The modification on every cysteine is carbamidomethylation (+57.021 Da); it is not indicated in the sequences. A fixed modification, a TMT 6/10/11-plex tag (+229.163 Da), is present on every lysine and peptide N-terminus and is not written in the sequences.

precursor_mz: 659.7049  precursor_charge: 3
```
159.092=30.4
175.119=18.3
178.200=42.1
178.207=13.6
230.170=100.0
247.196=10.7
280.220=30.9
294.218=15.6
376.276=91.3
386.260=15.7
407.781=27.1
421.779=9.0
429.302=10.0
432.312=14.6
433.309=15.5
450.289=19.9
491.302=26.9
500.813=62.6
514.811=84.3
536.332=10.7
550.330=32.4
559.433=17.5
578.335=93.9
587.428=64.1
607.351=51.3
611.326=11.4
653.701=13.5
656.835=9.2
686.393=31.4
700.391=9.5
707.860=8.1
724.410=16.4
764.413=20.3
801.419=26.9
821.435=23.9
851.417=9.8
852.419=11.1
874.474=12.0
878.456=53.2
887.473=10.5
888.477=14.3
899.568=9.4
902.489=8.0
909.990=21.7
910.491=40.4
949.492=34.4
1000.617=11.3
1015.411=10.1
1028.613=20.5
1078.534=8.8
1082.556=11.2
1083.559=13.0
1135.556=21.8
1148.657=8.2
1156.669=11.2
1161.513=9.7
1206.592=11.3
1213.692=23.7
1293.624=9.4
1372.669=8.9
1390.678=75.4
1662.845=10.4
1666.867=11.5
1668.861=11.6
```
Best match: KPSAGEAGGWSDK, 0.99
PTMs: only the fixed ones
Formula: C79[13C]12H144N19[15N]3O26
Calculated mass: 1976.0936 Da
Cleavages seen: 12 of 12
Protein match: CD99 antigen-like protein 2 (Cd99l2, Q8BIF0)
Residues: 112-124
Species: Mus musculus
Neutral mass: 1976.093 Da
Residues whose order the peaks leave open: none
Fragment matches: 376.276 -> y1, 491.302 -> y2, 578.335 -> y3, 764.413 -> y4, 821.435 -> y5, 878.456 -> y6, 949.492 -> y7, 1078.534 -> y8, 1135.556 -> y9, 1206.592 -> y10, 1293.624 -> y11, 1390.678 -> y12, 587.428 -> b1, 294.218 -> b1^2, 386.260 -> b3^2, 421.779 -> b4^2, 899.568 -> b5, 450.289 -> b5^2, 1028.613 -> b6, 514.811 -> b6^2, 550.330 -> b7^2, 1156.669 -> b8, 1213.692 -> b9, 607.351 -> b9^2, 700.391 -> b10^2, 801.419 -> b12^2, 1372.669 -> y12-H2O, 559.433 -> a1, 1000.617 -> a6, 653.701 -> precursor-H2O^3, 159.092 -> immonium W, 230.170 -> tag ion

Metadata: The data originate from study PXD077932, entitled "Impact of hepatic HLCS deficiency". Sample: Mus musculus. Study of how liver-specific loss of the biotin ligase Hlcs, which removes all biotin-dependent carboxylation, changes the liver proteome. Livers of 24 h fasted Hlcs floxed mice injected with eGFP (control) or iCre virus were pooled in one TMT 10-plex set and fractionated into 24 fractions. Proteolysis: trypsin. Spectra were recorded on Orbitrap Fusion Lumos using HCD fragmentation.